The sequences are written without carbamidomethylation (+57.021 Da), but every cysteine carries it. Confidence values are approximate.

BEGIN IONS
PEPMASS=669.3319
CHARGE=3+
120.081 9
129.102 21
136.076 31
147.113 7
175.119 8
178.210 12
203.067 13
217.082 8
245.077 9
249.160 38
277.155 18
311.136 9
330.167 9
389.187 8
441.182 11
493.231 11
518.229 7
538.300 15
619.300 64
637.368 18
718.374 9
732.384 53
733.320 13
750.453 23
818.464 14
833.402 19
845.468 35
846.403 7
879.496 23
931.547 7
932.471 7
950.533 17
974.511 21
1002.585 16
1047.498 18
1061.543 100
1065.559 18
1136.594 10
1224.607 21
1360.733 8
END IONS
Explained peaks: none made
Top candidate: no confident match

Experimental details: Taxon: Borreliella burgdorferi. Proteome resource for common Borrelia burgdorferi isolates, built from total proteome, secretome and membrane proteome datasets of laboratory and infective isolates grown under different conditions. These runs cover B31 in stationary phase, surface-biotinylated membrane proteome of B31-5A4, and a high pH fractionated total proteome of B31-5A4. The sample: run type: fraction series; strain: B31-5A4; extract: total proteome, high pH reversed-phase fractionation; fraction: fraction 11.